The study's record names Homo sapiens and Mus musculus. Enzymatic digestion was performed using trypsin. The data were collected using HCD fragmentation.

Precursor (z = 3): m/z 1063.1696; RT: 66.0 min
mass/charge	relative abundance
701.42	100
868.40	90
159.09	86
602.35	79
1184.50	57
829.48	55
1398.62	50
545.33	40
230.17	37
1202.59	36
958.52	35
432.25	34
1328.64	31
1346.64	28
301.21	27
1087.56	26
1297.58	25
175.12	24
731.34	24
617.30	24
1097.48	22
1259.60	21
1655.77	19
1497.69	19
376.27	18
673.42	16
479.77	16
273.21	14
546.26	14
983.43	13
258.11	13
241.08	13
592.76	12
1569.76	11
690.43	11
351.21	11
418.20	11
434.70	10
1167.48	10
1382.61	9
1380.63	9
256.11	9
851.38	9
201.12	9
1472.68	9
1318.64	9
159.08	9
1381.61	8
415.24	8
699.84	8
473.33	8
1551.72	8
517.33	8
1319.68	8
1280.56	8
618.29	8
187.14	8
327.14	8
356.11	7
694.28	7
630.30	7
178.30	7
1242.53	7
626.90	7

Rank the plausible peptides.
* [+229.1629]-AMLGVQEEDGSWSAVTLSNDHNAQNER (99%)

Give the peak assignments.
159.08	int(SA)
159.09	Imm-W
175.12	y1
201.12	int(VT)
230.17	intact tag
258.11	int(QE)
273.21	a1
301.21	b1
418.20	y3
432.25	b2
434.70	y7 2+
517.33	a3
545.33	b3
546.26	y4
592.76	y10 2+
602.35	b4
617.30	y5
673.42	a5
701.42	b5
731.34	y6
829.48	b6
851.38	y7-NH3
868.40	y7
958.52	b7
983.43	y8
1087.56	b8
1097.48	y9
1167.48	y10-NH3
1184.50	y10
1202.59	b9
1259.60	b10
1280.56	y11-NH3
1297.58	y11
1318.64	a11
1328.64	b11-H2O
1346.64	b11
1380.63	y12-H2O
1381.61	y12-NH3
1382.61	y12-NH3 isotope
1398.62	y12
1497.69	y13
1551.72	y14-NH3
1655.77	y15

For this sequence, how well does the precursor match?
The calculated value is m/z 1063.1686, and the resulting error is +1.0 ppm.

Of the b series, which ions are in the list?
b1, b2, b3, b4, b5, b6, b7, b8, b9, b10 and b11.

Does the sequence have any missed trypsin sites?
Count: 0.

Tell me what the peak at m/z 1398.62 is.
You are looking at y12 at m/z 1398.62, which corresponds to the last 12 residues (TLSNDHNAQNER), charge 1+.